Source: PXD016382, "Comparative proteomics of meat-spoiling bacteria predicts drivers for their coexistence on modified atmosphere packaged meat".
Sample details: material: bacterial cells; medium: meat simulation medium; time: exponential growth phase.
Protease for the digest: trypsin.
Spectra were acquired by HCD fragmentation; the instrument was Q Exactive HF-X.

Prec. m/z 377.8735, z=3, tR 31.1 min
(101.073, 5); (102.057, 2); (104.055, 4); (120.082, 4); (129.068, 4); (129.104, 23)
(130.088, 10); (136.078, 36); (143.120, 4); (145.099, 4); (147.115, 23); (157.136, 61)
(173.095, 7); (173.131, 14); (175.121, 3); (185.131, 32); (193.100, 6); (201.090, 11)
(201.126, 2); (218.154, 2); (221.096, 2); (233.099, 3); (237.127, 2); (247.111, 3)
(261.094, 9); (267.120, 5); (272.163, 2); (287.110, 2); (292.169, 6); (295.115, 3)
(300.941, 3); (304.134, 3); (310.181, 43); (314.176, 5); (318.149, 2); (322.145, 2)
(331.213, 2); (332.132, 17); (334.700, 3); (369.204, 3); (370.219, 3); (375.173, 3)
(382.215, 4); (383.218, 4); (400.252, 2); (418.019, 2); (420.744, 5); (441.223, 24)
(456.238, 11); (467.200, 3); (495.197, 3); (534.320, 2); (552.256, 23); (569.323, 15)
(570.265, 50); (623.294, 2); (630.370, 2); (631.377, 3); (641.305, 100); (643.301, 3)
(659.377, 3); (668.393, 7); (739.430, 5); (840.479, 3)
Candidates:
1) AGYTAVISH[Carbamidomethyl]R (75%)
2) none of these (25%)
Precursor neutral mass: 1130.599 Da
Explained peaks: {"a2": 101.073, "b2": 129.068, "imm Y": 136.078, "y1": 175.121, "y5++": 334.700, "y2": 369.204, "y6++": 370.219, "b4-H2O": 375.173, "y7++": 420.744, "y3": 456.238, "y4": 569.323, "y5": 668.393, "y6": 739.430, "y7": 840.479}